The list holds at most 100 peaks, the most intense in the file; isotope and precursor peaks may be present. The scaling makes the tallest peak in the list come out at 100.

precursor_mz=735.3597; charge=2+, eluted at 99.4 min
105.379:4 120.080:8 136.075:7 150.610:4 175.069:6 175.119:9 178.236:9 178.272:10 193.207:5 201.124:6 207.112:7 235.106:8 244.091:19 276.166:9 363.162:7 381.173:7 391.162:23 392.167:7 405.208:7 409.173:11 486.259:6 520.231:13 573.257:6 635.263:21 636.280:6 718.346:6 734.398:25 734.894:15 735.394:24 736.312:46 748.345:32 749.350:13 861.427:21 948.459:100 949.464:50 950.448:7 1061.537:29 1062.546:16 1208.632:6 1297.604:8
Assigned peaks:
948.459	y8
949.464	y8 13C
748.345	y6
1061.537	y9
391.162	b4-H2O
861.427	y7
635.263	y5
244.091	b3-H2O
1062.546	y9 13C
520.231	y4
749.350	y6 13C
409.173	b4
175.119	y1
276.166	y2
120.080	imm F
235.106	int(SF)
207.112	int(SF-CO)
405.208	y3
381.173	a4
392.167	b4-H2O 13C
175.069	b2
201.124	int(IS)
1208.632	y10
Candidate sequences: {"SSSFISILDDETR": "99%"}
PTMs: none
Molecular formula: C62H100N16O25
Error: +0.2 ppm
Intensity explained: 69%
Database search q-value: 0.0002
Order taken from the database: none

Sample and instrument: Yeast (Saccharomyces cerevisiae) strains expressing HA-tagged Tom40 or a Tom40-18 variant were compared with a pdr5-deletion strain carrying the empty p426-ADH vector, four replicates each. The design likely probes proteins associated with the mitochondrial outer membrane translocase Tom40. Sample conditions: organism: Saccharomyces cerevisiae. The enzyme used for digestion was trypsin. Fragmentation = HCD.